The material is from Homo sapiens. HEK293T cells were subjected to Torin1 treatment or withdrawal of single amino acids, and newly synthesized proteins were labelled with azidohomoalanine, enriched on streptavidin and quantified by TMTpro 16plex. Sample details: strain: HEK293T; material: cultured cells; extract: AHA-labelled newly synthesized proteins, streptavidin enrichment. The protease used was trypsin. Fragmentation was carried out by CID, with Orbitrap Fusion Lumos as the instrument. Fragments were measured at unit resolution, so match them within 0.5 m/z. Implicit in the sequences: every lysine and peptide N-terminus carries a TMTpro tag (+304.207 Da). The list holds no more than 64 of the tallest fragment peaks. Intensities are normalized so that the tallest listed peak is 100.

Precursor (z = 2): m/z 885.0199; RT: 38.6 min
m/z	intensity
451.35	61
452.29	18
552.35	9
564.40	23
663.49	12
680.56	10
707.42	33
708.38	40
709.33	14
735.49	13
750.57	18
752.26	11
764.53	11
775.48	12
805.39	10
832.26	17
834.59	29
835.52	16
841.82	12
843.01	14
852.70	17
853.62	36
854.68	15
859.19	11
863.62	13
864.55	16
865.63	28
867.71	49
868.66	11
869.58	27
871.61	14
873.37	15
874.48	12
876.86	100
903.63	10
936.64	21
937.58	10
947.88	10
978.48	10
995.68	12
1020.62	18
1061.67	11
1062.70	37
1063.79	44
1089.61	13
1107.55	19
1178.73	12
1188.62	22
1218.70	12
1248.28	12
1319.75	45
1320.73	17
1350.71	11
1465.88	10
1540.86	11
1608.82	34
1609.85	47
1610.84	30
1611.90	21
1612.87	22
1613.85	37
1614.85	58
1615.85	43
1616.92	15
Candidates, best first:
  DLIESLNQTK - 50%
Precursor neutral mass: 1768.025 Da
Marked peaks:
mz,ion
451.35,y1+
452.29,y1+ M+1
552.35,y2+
663.49,y3-NH3+
680.56,y3+
775.48,b4+
876.86,precursor-NH3++
1089.61,b7+
1218.70,y8-H2O+